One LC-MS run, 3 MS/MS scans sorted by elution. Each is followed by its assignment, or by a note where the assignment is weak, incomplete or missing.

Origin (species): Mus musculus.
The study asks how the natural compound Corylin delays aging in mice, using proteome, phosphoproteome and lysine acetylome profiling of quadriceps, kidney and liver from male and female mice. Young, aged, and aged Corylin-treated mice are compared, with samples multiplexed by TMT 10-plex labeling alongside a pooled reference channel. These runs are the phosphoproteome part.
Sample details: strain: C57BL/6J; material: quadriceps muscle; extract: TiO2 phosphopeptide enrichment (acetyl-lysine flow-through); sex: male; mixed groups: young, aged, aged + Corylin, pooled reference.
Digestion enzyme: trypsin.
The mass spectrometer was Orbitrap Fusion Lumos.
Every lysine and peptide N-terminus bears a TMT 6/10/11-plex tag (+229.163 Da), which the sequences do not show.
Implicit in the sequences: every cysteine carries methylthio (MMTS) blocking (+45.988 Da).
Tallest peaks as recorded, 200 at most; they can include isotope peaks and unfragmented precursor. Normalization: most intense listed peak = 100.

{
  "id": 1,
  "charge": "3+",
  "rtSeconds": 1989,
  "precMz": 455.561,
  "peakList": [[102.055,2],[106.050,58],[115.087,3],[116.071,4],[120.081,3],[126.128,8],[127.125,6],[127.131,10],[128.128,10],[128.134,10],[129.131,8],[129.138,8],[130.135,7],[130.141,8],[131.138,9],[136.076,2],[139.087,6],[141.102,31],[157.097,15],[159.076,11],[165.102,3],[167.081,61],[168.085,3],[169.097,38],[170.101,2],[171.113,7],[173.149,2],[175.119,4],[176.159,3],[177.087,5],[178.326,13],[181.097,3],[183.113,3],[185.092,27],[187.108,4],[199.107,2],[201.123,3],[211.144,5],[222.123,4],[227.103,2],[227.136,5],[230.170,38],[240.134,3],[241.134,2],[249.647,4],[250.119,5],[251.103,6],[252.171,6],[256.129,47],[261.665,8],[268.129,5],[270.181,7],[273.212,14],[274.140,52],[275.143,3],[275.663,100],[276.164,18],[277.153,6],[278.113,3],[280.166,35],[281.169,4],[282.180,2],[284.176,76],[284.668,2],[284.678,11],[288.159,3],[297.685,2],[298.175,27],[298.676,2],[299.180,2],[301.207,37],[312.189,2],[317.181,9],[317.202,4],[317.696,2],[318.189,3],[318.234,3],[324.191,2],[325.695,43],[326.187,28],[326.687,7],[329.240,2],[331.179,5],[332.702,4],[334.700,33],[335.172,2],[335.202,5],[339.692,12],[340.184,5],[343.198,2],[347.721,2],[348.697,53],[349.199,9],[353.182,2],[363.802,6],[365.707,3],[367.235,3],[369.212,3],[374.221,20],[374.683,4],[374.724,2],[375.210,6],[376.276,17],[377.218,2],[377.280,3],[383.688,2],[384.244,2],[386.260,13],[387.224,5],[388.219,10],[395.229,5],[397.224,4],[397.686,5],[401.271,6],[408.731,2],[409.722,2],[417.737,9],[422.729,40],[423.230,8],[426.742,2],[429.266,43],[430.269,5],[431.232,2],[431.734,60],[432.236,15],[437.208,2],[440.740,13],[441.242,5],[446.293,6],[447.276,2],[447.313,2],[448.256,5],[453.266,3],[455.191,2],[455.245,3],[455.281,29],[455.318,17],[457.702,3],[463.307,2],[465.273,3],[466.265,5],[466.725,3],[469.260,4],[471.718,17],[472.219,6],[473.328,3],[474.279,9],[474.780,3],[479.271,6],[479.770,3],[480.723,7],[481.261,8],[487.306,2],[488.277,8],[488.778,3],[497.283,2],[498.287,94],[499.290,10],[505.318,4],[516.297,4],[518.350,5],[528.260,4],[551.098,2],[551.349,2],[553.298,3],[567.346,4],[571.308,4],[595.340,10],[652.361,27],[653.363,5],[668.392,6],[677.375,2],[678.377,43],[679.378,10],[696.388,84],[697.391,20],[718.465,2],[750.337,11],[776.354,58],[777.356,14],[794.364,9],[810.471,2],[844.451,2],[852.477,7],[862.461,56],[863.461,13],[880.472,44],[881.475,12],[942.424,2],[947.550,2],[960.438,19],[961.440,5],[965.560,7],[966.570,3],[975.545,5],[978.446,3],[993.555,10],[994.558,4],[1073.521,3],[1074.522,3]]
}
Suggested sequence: AQS(ph)PTPSLPAS (98%)
Modified residues: phosphorylation on S3; Cleavages seen: 7 of 10; Neutral mass: 1363.661 Da; Peptide ends: one end was not made by the enzyme
Marked peaks: 106.050 -> y1, 126.128 -> reporter, 127.125 -> reporter, 127.131 -> reporter, 128.128 -> reporter, 128.134 -> reporter, 129.131 -> reporter, 129.138 -> reporter, 130.135 -> reporter, 130.141 -> reporter, 131.138 -> reporter, 159.076 -> y2-H2O, 177.087 -> y2, 230.170 -> tag ion, 256.129 -> y3-H2O, 273.212 -> a1, 274.140 -> y3, 275.143 -> y3 M+1, 280.166 -> int PSL-H2O, 281.169 -> int PSL-H2O M+1, 282.180 -> int LPA, 298.175 -> int PSL, 299.180 -> int PSL M+1, 301.207 -> b1, 369.212 -> y4-H2O, 387.224 -> y4, 395.229 -> int PSLP, 401.271 -> a2, 429.266 -> b2, 430.269 -> b2 M+1, 466.265 -> int PSLPA, 498.287 -> b3-H3PO4, 499.290 -> b3-H3PO4 M+1, 553.298 -> y6-H2O, 571.308 -> y6, 595.340 -> b4-H3PO4, 696.388 -> b5-H3PO4, 697.391 -> b5-H3PO4 M+1, 776.354 -> b5-H2O, 777.356 -> b5-H2O M+1, 794.364 -> b5, 880.472 -> b7-H3PO4, 881.475 -> b7-H3PO4 M+1, 960.438 -> b7-H2O, 961.440 -> b7-H2O M+1, 978.446 -> b7, 993.555 -> b8-H3PO4, 994.558 -> b8-H3PO4 M+1, 1073.521 -> b8-H2O, 1074.522 -> b8-H2O M+1

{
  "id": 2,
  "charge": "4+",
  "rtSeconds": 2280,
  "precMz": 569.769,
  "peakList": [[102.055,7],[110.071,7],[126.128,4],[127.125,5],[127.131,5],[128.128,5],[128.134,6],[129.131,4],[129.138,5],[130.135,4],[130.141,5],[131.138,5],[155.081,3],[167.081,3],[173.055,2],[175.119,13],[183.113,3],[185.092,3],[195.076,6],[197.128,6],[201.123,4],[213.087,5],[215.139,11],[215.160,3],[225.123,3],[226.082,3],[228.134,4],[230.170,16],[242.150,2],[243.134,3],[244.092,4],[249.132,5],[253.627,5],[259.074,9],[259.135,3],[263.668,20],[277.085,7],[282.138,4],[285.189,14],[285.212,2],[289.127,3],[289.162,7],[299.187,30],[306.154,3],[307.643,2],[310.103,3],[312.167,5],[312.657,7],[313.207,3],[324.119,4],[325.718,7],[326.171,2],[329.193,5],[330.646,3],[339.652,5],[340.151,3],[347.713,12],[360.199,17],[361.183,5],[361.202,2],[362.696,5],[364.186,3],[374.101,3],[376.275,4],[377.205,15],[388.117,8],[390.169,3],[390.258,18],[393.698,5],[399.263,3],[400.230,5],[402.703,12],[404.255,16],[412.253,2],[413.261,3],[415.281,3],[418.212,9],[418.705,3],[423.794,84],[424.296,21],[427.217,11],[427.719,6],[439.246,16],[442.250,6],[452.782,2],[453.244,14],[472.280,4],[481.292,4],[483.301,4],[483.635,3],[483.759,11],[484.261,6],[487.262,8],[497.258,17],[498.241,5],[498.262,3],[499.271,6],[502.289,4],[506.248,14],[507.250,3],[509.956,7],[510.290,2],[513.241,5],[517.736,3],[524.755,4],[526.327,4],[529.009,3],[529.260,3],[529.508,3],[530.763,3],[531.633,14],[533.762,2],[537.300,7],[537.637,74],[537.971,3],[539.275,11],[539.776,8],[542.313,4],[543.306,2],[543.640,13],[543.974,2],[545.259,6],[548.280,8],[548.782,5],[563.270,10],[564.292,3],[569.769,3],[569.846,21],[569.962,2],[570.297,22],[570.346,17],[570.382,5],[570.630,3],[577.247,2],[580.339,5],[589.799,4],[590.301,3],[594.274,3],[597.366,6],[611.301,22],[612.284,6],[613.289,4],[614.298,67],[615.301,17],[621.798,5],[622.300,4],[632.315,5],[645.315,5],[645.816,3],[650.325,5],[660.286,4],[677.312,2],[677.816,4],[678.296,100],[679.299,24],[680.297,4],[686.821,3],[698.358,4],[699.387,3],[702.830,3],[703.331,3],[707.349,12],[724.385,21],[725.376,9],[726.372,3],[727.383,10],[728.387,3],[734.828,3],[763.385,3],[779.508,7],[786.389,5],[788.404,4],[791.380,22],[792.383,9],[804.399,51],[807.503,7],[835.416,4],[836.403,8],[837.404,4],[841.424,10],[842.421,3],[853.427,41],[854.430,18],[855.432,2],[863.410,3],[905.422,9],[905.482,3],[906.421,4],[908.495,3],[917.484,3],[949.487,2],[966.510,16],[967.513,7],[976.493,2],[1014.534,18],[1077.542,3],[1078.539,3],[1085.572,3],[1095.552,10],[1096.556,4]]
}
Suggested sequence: M(ox)EGDLNEMEIQLN(deam)HSNR (75%); M(ox)EGDLNEMEIQ(deam)LNHSNR (10%); none of these (15%)
Neutral mass: 2275.047 Da
Marked peaks under the best match: 102.055 -> imm. E, 110.071 -> imm. H, 126.128 -> reporter, 127.125 -> reporter, 127.131 -> reporter, 128.128 -> reporter, 128.134 -> reporter, 129.131 -> reporter, 129.138 -> reporter, 130.135 -> reporter, 130.141 -> reporter, 131.138 -> reporter, 175.119 -> y1, 230.170 -> tag ion, 289.162 -> y2, 377.205 -> b1, 442.250 -> b2-CH4SO, 499.271 -> b3-CH4SO, 506.248 -> b2, 507.250 -> b2 M+1, 545.259 -> b3-H2O, 563.270 -> b3, 569.769 -> prec++++, 614.298 -> b4-CH4SO, 615.301 -> b4-CH4SO M+1, 621.798 -> y10++, 622.300 -> y10++ M+1, 660.286 -> b4-H2O, 677.312 -> y11-H2O++, 677.816 -> y11-H2O++ M+1, 678.296 -> b4, 679.299 -> b4 M+1, 680.297 -> b4 M+2, 727.383 -> b5-CH4SO, 728.387 -> b5-CH4SO M+1, 734.828 -> y12-NH3++, 763.385 -> a5, 791.380 -> b5, 792.383 -> b5 M+1, 841.424 -> b6-CH4SO, 842.421 -> b6-CH4SO M+1, 905.422 -> b6, 906.421 -> b6 M+1

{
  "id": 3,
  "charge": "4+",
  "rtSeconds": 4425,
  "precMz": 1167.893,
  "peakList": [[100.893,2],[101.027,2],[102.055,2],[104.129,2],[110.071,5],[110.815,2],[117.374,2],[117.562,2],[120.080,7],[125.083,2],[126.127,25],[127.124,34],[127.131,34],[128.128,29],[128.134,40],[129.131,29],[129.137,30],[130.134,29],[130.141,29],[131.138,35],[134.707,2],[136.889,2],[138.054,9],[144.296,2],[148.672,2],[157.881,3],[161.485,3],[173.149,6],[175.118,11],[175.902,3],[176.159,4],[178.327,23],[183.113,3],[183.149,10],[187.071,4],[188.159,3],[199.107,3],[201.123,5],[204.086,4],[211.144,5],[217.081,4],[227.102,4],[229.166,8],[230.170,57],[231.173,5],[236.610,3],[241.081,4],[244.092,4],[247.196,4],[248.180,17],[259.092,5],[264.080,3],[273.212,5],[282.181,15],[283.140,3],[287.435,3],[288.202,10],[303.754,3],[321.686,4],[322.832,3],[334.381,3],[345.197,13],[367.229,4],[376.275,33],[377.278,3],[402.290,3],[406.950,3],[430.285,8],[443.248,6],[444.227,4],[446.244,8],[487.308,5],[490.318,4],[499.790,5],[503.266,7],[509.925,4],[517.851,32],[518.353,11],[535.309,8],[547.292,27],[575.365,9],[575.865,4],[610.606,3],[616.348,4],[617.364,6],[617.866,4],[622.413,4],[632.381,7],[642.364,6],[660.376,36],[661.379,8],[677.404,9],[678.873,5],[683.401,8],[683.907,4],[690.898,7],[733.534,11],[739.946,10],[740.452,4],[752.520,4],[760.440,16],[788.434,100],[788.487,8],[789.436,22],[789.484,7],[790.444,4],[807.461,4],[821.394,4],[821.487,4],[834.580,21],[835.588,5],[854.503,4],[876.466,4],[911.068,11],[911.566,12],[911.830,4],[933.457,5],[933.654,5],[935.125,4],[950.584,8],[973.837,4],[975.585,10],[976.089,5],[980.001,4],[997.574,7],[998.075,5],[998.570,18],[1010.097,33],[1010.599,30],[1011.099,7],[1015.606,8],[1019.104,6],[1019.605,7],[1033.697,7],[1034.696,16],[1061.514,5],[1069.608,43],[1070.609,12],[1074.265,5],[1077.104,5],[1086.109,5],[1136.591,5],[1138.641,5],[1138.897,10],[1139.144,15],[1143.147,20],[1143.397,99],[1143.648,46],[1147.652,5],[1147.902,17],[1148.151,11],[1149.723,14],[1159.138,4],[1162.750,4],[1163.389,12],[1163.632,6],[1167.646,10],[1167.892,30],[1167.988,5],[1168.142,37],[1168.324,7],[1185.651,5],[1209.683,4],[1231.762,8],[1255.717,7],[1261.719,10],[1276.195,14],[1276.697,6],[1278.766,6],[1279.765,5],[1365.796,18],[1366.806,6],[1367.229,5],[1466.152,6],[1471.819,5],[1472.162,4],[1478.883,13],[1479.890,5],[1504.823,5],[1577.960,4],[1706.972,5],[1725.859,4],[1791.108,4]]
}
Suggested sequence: DTTLQPLAPIALKES(ph)PSSQSASSLEVLSEDTVTKK via the M+1 peak (90%)
Modified residues: phosphorylation on S15; Cleavages seen: 21 of 34; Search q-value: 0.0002; Neutral mass: 4667.543 Da (M+1 peak)
Marked peaks: 102.055 -> imm. E, 126.127 -> reporter, 127.124 -> reporter, 127.131 -> reporter, 128.128 -> reporter, 128.134 -> reporter, 129.131 -> reporter, 129.137 -> reporter, 130.134 -> reporter, 130.141 -> reporter, 131.138 -> reporter, 183.113 -> int SL-H2O, 183.149 -> int PL-CO, 201.123 -> int SL, 211.144 -> int PL, 217.081 -> int SE, 230.170 -> tag ion, 231.173 -> tag ion M+1, 282.181 -> int PLA, 345.197 -> b1, 376.275 -> y1, 377.278 -> y1 M+1, 446.244 -> b2, 487.308 -> int KE, 517.851 -> y5++, 518.353 -> y5++ M+1, 547.292 -> b3, 575.365 -> y6++, 575.865 -> y6++ M+1, 632.381 -> a4, 642.364 -> b4-H2O, 660.376 -> b4, 661.379 -> b4 M+1, 683.401 -> y8++, 683.907 -> y8++ M+1, 733.534 -> y2, 739.946 -> y9++, 740.452 -> y9++ M+1, 752.520 -> int PIALK, 760.440 -> a5, 788.434 -> b5, 789.436 -> b5 M+1, 790.444 -> b5 M+2, 834.580 -> y3, 835.588 -> y3 M+1, 911.068 -> b13++, 911.566 -> b13++ M+1, 933.654 -> y4, 975.585 -> b14++, 976.089 -> b14++ M+1, 997.574 -> y14++, 998.075 -> y14++ M+1, 998.570 -> b7, 1010.097 -> b15-H3PO4++, 1010.599 -> b15-H3PO4++ M+1, 1011.099 -> b15-H3PO4++ M+2, 1034.696 -> y5, 1069.608 -> b8, 1070.609 -> b8 M+1, 1143.147 -> prec-H3PO4++++, 1143.397 -> prec-H3PO4++++ M+1, 1143.648 -> prec-H3PO4++++ M+2, 1149.723 -> y6, 1163.389 -> prec-NH3++++, 1163.632 -> prec-NH3++++ M+1, 1167.646 -> prec++++, 1167.892 -> prec++++ M+1, 1168.142 -> prec++++ M+2, 1209.683 -> b19-H3PO4++, 1276.195 -> y20++, 1276.697 -> y20++ M+1, 1278.766 -> y7, 1279.765 -> y7 M+1, 1365.796 -> y8, 1366.806 -> y8 M+1, 1478.883 -> y9, 1479.890 -> y9 M+1, 1577.960 -> y10